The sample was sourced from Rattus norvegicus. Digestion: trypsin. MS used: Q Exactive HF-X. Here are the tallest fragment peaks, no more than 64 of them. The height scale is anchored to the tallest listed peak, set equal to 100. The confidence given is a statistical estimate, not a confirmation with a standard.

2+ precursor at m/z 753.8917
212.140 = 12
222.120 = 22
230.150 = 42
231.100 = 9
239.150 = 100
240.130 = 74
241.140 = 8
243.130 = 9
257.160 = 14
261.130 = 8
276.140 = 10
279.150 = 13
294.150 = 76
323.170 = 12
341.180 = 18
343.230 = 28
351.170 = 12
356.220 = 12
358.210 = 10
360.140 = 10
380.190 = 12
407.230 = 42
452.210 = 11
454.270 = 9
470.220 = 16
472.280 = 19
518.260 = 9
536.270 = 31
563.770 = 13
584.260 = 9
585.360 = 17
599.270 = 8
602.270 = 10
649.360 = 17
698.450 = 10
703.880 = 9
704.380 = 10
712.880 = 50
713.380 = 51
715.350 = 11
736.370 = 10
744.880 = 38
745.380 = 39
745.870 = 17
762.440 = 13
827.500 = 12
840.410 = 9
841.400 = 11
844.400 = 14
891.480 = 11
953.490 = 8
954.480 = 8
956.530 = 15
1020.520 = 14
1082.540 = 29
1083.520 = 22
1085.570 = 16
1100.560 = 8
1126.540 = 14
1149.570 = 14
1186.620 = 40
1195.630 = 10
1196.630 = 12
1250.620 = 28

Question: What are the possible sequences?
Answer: QKTEEELLEIM[Oxidation]K [0.99]

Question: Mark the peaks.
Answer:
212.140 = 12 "unassigned"
222.120 = 22 "unassigned"
230.150 = 42 "y2-CH4SO"
231.100 = 9 "unassigned"
239.150 = 100 "b2-H2O"
240.130 = 74 "b2-NH3"
241.140 = 8 "unassigned"
243.130 = 9 "unassigned"
257.160 = 14 "b2"
261.130 = 8 "unassigned"
276.140 = 10 "unassigned"
279.150 = 13 "unassigned"
294.150 = 76 "y2"
323.170 = 12 "unassigned"
341.180 = 18 "b3-NH3"
343.230 = 28 "unassigned"
351.170 = 12 "unassigned"
356.220 = 12 "int(ELL)"
358.210 = 10 "b3"
360.140 = 10 "int(TEE)"
380.190 = 12 "unassigned"
407.230 = 42 "y3"
452.210 = 11 "unassigned"
454.270 = 9 "unassigned"
470.220 = 16 "b4-NH3"
472.280 = 19 "unassigned"
518.260 = 9 "y4-H2O"
536.270 = 31 "y4"
563.770 = 13 "unassigned"
584.260 = 9 "unassigned"
585.360 = 17 "y5-CH4SO"
599.270 = 8 "b5-NH3"
602.270 = 10 "unassigned"
649.360 = 17 "y5"
698.450 = 10 "unassigned"
703.880 = 9 "unassigned"
704.380 = 10 "unassigned"
712.880 = 50 "unassigned"
713.380 = 51 "unassigned"
715.350 = 11 "unassigned"
736.370 = 10 "unassigned"
744.880 = 38 "p-H2O++"
745.380 = 39 "p-NH3++"
745.870 = 17 "unassigned"
762.440 = 13 "y6"
827.500 = 12 "unassigned"
840.410 = 9 "b7-H2O"
841.400 = 11 "b7-NH3"
844.400 = 14 "unassigned"
891.480 = 11 "y7"
953.490 = 8 "b8-H2O"
954.480 = 8 "b8-NH3"
956.530 = 15 "y8-CH4SO"
1020.520 = 14 "y8"
1082.540 = 29 "b9-H2O"
1083.520 = 22 "b9-NH3"
1085.570 = 16 "y9-CH4SO"
1100.560 = 8 "b9"
1126.540 = 14 "unassigned"
1149.570 = 14 "y9"
1186.620 = 40 "y10-CH4SO"
1195.630 = 10 "b10-H2O"
1196.630 = 12 "b10-H2O isotope"
1250.620 = 28 "y10"

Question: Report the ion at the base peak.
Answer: m/z 239.150 represents b2-H2O, namely the first 2 residues (QK), charge 1+ after loss of water.

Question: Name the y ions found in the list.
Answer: y2, y3, y4, y5, y6, y7, y8, y9 and y10.

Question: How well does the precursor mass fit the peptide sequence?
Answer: The error is +2.7 ppm relative to the theoretical m/z of 753.8896.

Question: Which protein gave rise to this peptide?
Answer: Liver carboxylesterase 1F (Ces1f, Q64573), residues 287 to 298.